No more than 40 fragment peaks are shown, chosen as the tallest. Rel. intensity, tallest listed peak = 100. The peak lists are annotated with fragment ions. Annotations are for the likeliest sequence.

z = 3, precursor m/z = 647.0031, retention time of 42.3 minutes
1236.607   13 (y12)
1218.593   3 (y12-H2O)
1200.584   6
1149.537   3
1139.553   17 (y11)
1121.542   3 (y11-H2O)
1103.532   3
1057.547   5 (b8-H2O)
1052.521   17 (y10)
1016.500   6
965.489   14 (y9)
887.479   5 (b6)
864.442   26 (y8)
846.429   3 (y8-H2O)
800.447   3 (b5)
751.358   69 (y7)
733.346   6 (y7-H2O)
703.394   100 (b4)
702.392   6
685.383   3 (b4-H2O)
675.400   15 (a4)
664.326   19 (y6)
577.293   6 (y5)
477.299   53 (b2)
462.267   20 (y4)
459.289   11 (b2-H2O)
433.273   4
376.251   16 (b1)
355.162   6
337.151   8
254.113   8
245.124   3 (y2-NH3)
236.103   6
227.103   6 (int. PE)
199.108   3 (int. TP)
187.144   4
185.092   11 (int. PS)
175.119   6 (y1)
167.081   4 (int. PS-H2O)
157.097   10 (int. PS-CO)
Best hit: [+304.2071]-ATPEPSSTLSSDTVSR (prob. 99%)
Calculated monoisotopic mass: 1937.9867 Da | Cleavages seen: 12 of 15 | Protein match: Coronin-1A (Coro1a, Q91ZN1) | Location: 417-432 | Taxon: Rattus norvegicus | Measured neutral mass: 1937.987 Da

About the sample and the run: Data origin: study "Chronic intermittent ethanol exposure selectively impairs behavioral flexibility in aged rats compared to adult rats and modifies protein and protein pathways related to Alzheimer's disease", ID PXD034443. The analysed material came from Rattus norvegicus. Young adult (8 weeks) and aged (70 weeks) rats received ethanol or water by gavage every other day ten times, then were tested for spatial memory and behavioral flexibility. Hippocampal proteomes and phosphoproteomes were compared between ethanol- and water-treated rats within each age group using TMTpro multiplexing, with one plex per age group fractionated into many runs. Sample details: material: hippocampus; time: aged (70 weeks old at start); tmt mix: ethanol gavage and water gavage rats; fraction: 13. Protein digestion was performed with trypsin. Spectra from Q Exactive HF.